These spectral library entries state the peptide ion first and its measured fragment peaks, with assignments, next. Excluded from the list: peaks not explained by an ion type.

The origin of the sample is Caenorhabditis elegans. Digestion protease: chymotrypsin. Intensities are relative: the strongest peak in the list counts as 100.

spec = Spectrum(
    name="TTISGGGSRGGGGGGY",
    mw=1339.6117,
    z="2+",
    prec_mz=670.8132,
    peaks={136.076: (3, "imm Y"), 173.129: (2, "int(IS-CO)"), 175.108: (14, "a2"), 182.082: (5, "y1"), 185.092: (14, "b2-H2O"), 187.144: (4, "int(TI-CO)"), 201.124: (5, "int(IS)"), 203.103: (20, "b2"), 215.139: (1, "int(TI)"), 239.103: (3, "y2"), 298.177: (11, "b3-H2O"), 316.188: (1, "b3"), 403.220: (1, "b4"), 524.212: (2, "y7"), 663.289: (2, "y8-NH3"), 680.312: (2, "y8"), 767.345: (3, "y9"), 824.366: (7, "y10"), 881.388: (16, "y11"), 920.399: (1, "y12-H2O"), 938.410: (48, "y12"), 1007.430: (7, "y13-H2O"), 1025.441: (100, "y13"), 1045.504: (1, "b13"), 1102.522: (1, "b14"), 1120.513: (2, "y14-H2O"), 1138.525: (25, "y14"), 1159.548: (1, "b15"), 1239.567: (1, "y15")}
)
Posterior probability: 0.99

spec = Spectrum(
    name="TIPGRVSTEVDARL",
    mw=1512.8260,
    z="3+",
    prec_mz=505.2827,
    peaks={187.144: (81, "a2"), 215.139: (7, "b2"), 228.146: (2, "int(AR)"), 271.177: (3, "y2-NH3"), 311.184: (3, "int(PGR)"), 359.241: (53, "y3"), 474.268: (15, "y4"), 497.283: (2, "int(PGRVS)"), 573.337: (8, "y5"), 598.332: (3, "int(PGRVST)"), 641.350: (3, "y12-H2O++"), 702.380: (4, "y6"), 803.430: (2, "y7"), 890.460: (5, "y8"), 989.527: (3, "y9"), 1185.623: (2, "y11-NH3"), 1202.652: (9, "y11"), 1282.684: (7, "y12-NH3"), 1299.704: (100, "y12")}
)
Posterior probability: 0.99

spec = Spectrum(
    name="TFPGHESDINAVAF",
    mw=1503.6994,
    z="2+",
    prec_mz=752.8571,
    peaks={143.118: (10, "int(AV-CO)"), 158.093: (7, "int(NA-CO)"), 166.086: (50, "y1"), 171.113: (14, "int(AV)"), 186.088: (7, "int(NA)"), 221.129: (100, "a2"), 228.134: (4, "int(IN)"), 237.124: (33, "y2"), 249.124: (30, "b2"), 267.109: (5, "int(HE)"), 285.156: (4, "int(NAV)"), 292.141: (7, "int(PGH)"), 421.184: (20, "int(PGHE)"), 469.170: (5, "int(HESD)"), 508.216: (6, "int(PGHES)"), 522.245: (3, "b5-H2O"), 540.258: (5, "b5"), 623.243: (56, "int(PGHESD)"), 669.301: (6, "b6"), 853.350: (6, "b8-H2O"), 871.359: (28, "b8"), 956.449: (11, "a9"), 966.431: (11, "b9-H2O"), 984.442: (34, "b9"), 1080.480: (5, "b10-H2O"), 1098.487: (27, "b10"), 1141.526: (6, "y11-H2O"), 1151.510: (7, "b11-H2O"), 1169.521: (37, "b11")}
)
Posterior probability: 0.99

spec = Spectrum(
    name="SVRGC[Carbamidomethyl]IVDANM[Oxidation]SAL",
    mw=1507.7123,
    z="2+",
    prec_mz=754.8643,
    peaks={131.082: (4, "int(SA-CO)"), 159.077: (10, "int(SA)"), 186.088: (4, "int(AN)"), 203.139: (4, "y2"), 217.065: (8, "int(M[Oxidation]S-H2O)"), 235.075: (7, "int(M[Oxidation]S)"), 262.086: (7, "int(NM[Oxidation])"), 301.115: (6, "int(DAN)"), 306.113: (4, "int(M[Oxidation]SA)"), 331.107: (5, "int(NM[Oxidation]S-H2O)"), 343.210: (6, "b3"), 349.119: (4, "int(NM[Oxidation]S)"), 448.151: (4, "int(DANM[Oxidation])"), 536.766: (5, "b10++"), 560.263: (12, "b5"), 604.281: (6, "y6-H2O"), 645.353: (25, "a6"), 673.347: (28, "b6"), 744.421: (23, "a7"), 772.416: (53, "b7"), 887.443: (100, "b8"), 958.481: (36, "b9"), 1044.531: (10, "a10"), 1054.511: (3, "b10-H2O"), 1072.522: (44, "b10"), 1155.559: (5, "b11-CH4SO"), 1201.550: (8, "b11-H2O"), 1219.561: (23, "b11")}
)
Posterior probability: 0.99